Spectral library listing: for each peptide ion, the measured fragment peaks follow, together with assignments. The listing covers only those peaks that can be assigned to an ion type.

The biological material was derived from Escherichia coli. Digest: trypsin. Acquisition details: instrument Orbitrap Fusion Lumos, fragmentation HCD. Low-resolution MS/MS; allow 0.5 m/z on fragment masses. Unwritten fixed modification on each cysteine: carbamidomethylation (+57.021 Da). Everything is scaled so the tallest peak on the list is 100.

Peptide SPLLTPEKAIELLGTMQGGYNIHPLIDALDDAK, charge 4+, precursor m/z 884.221
129.09 42 y1-H2O
136.14 67 immonium Y
147.14 20 y1
157.12 34 a2
185.16 39 b2
218.19 57 y2
298.20 53 b3
333.12 20 y3
411.35 40 b4
448.17 18 y4
469.50 18 b9++
484.30 23 a5
494.26 23 b5-H2O
512.26 52 b5
604.59 21 y11++
632.37 31 y6
747.32 40 y7
856.63 36 y16++
911.95 36 b17++
920.68 26 y17++
937.62 21 b9
1065.00 41 y20++
1070.67 100 y10
1071.60 67 y10 iso1
1179.82 28 b11
1207.66 29 y11
P(correct): 99%

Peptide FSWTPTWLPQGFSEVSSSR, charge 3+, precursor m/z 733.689
120.25 79 immonium F
159.18 97 immonium W
175.24 41 y1
217.25 20 b2-H2O
235.28 21 b2
403.30 30 b3-H2O
436.29 39 y4
522.34 22 b4
533.45 24 y10-H2O++
535.42 39 y5
590.75 53 y11++
664.40 27 y6
751.44 61 y7
752.42 25 y7 iso1
898.52 28 y8
955.51 100 y9
956.51 49 y9 iso1
1066.52 23 y10-NH3
1083.60 24 y10
1180.67 83 y11
1181.62 56 y11 iso1
P(correct): 99%

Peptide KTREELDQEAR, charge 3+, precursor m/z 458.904
175.14 39 y1
246.19 48 y2
258.18 10 b4++
375.21 26 y3
379.43 9 b6++
486.25 34 y4-NH3 or y8-H2O++
503.31 50 y4
504.27 12 y4 iso1
573.44 13 y9++
618.26 41 y5
624.03 100 y10++
644.32 12 b5
731.44 11 y6
872.45 10 b7
P(correct): 99%

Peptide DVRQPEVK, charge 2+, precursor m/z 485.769
129.14 82 y1-H2O
147.08 60 y1
187.15 62 a2
215.13 28 b2
246.18 46 y2
354.15 9 b3-NH3
371.27 22 b3
375.26 10 y3
428.41 41 y7++
472.37 9 y4
499.29 38 b4
500.28 10 b4 iso1
582.37 11 y5-H2O
725.39 100 b6
726.36 38 b6 iso1
739.45 8 y6-NH3
824.48 17 b7
825.47 10 b7 iso1
P(correct): 99%

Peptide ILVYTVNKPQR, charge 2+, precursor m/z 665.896
136.15 19 immonium Y
175.11 27 y1
199.17 67 a2
227.26 100 b2
326.26 21 b3
371.24 12 y6++
383.22 9 y3-NH3
400.25 33 y3
421.94 16 y7++
503.48 28 y8++
528.39 13 y4
552.98 36 y9++
609.45 12 y10++
642.42 34 y5
643.36 8 y5 iso1
741.45 31 y6
742.52 11 y6 iso1
842.54 58 y7
843.48 19 y7 iso1
1005.62 84 y8
1006.56 36 y8 iso1
1104.70 54 y9
1105.66 27 y9 iso1
P(correct): 99%